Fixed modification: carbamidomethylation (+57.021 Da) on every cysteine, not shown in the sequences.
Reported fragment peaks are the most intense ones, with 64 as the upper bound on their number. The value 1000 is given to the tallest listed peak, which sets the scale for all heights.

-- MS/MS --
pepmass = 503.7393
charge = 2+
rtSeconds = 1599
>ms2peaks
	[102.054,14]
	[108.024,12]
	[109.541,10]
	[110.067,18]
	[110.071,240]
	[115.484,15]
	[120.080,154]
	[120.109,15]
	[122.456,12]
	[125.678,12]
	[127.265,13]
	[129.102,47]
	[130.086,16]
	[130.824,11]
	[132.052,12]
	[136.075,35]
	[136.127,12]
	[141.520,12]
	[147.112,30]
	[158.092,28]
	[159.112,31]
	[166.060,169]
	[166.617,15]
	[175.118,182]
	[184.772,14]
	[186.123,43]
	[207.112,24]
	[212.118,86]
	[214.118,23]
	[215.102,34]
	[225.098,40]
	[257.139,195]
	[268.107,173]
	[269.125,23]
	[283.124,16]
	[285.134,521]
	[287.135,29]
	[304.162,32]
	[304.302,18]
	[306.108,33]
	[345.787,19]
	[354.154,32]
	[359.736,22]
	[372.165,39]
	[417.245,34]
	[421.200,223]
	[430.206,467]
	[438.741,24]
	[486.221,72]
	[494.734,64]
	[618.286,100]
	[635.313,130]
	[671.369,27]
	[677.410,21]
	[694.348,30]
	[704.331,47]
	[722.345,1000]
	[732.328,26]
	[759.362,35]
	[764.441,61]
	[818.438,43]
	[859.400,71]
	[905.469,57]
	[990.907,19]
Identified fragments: 175.118 is y1 +R; 304.162 is y2 +E; 417.245 is y3 +L; 635.313 is y4 +W[Dioxidation]; 722.345 is y5 +S; 859.400 is y6 +H; 430.206 is y6++; 285.134 is b2 +FH; 372.165 is b3 +S; 158.092 is y1-NH3; 287.135 is y2-NH3; 618.286 is y4-NH3; 704.331 is y5-H2O; 421.200 is y6-H2O++; 354.154 is b3-H2O; 257.139 is a2; 494.734 is parent-H2O++; 225.098 is int. HS; 306.108 is int. SW[Dioxidation]; 102.054 is E immonium; 110.071 is H immonium; 120.080 is F immonium
Best match: FHSW[Dioxidation]LER (prob. 0.90)
Mods: dioxidation on W4 | Elemental formula: C46H63N13O13 | Monoisotopic mass: 1005.4668 Da | Explained intensity: 72% | Cleavages seen: 6 of 6 | Protein match: cytochrome-c oxidase (Fjoh_2537, A5FGW0) | Protein positions: 487-493 | Stretches of unproven order: none

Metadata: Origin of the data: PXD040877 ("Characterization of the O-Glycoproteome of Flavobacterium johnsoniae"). The sample was obtained from Flavobacterium johnsoniae UW101. The sample: strain: UW101; extract: SDS-PAGE gel bands, trypsin digest. The protease here was trypsin. Instrument of acquisition: Orbitrap Fusion Lumos.